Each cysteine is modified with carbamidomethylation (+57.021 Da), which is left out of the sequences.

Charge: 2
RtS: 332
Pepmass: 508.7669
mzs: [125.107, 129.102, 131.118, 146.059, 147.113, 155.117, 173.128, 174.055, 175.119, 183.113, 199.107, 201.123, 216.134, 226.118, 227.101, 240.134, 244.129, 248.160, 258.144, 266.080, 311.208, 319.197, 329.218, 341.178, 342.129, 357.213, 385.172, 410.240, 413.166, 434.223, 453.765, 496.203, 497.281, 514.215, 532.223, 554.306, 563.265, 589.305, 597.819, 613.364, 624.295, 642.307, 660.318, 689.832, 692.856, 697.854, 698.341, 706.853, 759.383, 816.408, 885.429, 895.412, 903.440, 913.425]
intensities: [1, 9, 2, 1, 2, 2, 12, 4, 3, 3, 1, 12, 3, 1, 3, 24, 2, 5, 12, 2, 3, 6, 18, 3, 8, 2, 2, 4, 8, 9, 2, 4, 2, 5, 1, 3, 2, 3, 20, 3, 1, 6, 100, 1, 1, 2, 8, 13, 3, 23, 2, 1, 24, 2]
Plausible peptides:
1. LSGVPEDATK (confidence 99%)
PTMs: none
Calculated mass: 1015.5186 Da
Error: +0.6 ppm
Bonds covered: 9 of 9
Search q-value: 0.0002
Measured neutral mass: 1015.519 Da
Order not fixed by the main ion series: none
Peak annotations:
y1-18: 129.10
y1: 147.11
a2: 173.13
b2-18: 183.11
int PE-28: 199.11
b2: 201.12
int SGV-18: 226.12
int PE: 227.10
b3-18: 240.13
int SGV: 244.13
y2: 248.16
b3: 258.14
y3: 319.20
a4: 329.22
int PED: 342.13
b4: 357.21
int PEDA: 413.17
y4: 434.22
int PEDAT: 514.22
y5: 563.27
y6-18: 642.31
y6: 660.32
y7: 759.38
y8: 816.41
y9-18: 885.43
y9: 903.44

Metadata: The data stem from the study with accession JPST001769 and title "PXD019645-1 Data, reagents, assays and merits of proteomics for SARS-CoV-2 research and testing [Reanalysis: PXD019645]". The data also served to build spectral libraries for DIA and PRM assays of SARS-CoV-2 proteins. Protein digestion was performed with trypsin. Mass spectrometer: Orbitrap Fusion Lumos.